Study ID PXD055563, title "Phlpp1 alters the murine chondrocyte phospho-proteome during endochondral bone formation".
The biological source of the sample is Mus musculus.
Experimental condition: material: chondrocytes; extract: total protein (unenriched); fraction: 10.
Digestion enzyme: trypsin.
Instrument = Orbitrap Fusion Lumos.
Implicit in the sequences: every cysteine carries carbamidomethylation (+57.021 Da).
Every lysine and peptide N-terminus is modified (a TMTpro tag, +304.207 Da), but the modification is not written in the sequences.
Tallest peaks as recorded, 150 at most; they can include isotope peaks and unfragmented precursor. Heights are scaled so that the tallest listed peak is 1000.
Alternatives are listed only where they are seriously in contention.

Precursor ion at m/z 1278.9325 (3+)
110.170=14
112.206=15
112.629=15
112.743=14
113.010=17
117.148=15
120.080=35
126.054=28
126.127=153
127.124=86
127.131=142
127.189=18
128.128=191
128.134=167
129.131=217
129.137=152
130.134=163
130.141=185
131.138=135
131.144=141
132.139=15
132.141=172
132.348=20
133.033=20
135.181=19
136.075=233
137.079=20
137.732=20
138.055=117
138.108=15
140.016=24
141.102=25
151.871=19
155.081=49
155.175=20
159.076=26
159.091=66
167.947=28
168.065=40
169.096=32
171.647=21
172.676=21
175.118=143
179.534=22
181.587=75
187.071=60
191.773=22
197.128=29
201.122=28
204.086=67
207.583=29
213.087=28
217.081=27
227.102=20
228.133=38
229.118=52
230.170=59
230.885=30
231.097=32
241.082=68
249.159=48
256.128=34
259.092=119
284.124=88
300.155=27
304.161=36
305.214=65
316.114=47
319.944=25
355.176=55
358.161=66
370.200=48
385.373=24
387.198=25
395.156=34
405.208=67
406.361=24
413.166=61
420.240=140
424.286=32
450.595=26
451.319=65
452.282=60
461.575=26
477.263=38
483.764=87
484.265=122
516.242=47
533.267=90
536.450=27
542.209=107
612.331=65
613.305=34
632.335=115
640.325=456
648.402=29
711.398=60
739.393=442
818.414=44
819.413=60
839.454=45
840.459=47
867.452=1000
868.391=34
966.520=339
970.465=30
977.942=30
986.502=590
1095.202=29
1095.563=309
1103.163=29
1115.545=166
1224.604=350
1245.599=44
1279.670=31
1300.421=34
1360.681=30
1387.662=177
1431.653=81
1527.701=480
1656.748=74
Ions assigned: {"175.118": "y1", "304.161": "y2", "405.208": "y3", "533.267": "y4", "632.335": "y5", "818.414": "y6", "986.502": "y8", "1115.545": "y9", "1527.701": "y13", "1656.748": "y14", "420.240": "b1", "477.263": "b2", "640.325": "b3", "739.393": "b4", "867.452": "b5", "966.520": "b6", "1095.563": "b7", "1224.604": "b8", "1387.662": "b9", "387.198": "y3-H2O", "516.242": "y4-NH3", "612.331": "a3", "711.398": "a4", "839.454": "a5", "141.102": "internal PA-CO", "155.081": "internal PG", "159.076": "internal AD-CO", "169.096": "internal PA", "187.071": "internal AD", "201.122": "internal VE-CO", "213.087": "internal TE-H2O", "217.081": "internal SE", "227.102": "internal EP", "228.133": "internal VQ", "229.118": "internal VE", "231.097": "internal TE", "241.082": "internal EE-H2O", "259.092": "internal EE", "284.124": "internal EPG", "300.155": "internal IAD", "316.114": "internal GEE", "355.176": "internal PAW", "358.161": "internal VEE", "413.166": "internal EEPG", "542.209": "internal PGEEE", "136.075": "immonium Y", "159.091": "immonium W", "305.214": "tag ion", "126.127": "reporter ion", "127.124": "reporter ion", "127.131": "reporter ion", "128.128": "reporter ion", "128.134": "reporter ion", "129.131": "reporter ion", "129.137": "reporter ion", "130.134": "reporter ion", "130.141": "reporter ion", "131.138": "reporter ion", "131.144": "reporter ion", "132.139": "reporter ion", "132.141": "reporter ion", "137.079": "immonium Y M+1", "840.459": "a5 M+1"}
Shortlist:
1) DGYVQVEEYIADLYSEEPGEEEPAWVQTER 0.99
Modified residues: only the fixed ones | Elemental formula: C164[13C]7H249N37[15N]2O61 | Calculated monoisotopic mass: 3833.7757 Da | Precursor mass error: +0.0 ppm | Source protein: Reticulocalbin-3 (Rcn3, Q8BH97) | Taxon: Mus musculus | Neutral mass: 3833.776 Da